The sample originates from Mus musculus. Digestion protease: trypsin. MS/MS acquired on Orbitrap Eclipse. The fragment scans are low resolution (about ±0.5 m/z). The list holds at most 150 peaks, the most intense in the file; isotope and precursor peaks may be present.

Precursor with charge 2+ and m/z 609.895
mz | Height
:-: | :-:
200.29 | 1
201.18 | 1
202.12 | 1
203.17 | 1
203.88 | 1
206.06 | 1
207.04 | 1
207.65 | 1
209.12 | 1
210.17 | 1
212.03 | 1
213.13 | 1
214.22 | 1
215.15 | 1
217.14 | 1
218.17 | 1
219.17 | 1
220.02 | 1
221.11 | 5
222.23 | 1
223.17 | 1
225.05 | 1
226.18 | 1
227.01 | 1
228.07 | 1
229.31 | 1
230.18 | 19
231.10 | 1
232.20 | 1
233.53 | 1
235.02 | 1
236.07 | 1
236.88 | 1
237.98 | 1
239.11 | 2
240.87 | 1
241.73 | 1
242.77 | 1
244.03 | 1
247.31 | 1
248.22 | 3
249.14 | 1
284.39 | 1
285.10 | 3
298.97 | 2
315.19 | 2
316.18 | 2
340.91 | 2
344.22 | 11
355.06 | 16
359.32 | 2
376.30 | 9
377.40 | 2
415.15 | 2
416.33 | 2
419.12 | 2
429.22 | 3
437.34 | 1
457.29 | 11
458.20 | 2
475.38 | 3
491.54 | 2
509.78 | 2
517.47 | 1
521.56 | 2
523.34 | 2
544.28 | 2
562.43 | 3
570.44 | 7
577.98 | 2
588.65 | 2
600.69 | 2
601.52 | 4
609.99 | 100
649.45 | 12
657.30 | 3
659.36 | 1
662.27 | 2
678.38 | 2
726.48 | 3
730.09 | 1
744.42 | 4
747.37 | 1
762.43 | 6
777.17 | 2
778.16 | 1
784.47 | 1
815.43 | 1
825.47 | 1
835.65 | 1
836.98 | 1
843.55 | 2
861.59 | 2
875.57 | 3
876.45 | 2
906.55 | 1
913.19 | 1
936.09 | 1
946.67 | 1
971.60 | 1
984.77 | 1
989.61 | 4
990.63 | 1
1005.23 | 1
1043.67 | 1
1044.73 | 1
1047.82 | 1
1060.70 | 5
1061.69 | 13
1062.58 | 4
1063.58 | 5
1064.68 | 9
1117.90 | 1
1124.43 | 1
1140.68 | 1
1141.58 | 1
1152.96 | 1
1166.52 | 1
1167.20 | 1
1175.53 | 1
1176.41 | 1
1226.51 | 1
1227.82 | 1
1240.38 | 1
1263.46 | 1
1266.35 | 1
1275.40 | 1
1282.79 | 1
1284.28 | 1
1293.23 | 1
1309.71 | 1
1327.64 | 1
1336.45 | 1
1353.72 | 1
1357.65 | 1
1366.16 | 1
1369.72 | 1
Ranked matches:
- [TMT6plex]-NIISSVK[TMT6plex] (50%)
- [TMT6plex]-NLISSVK[TMT6plex] (50%)
I/L variants: identical fragment masses.
Neutral mass: 1217.775 Da
Explained peaks under the best match: 376.30 (y(1)) | 475.38 (y(2)) | 562.43 (y(3)) | 649.45 (y(4)) | 762.43 (y(5)) | 875.57 (y(6)) | 344.22 (b(1)) | 457.29 (b(2)) | 570.44 (b(3)) | 657.30 (b(4)) | 744.42 (b(5)) | 843.55 (b(6)) | 359.32 (y(1)-NH3) | 544.28 (y(3)-H2O) | 726.48 (b(5)-H2O) | 825.47 (b(6)-H2O) | 429.22 (a(2)) | 377.40 (y(1) 13C) | 458.20 (b(2) 13C) | 876.45 (y(6) 13C)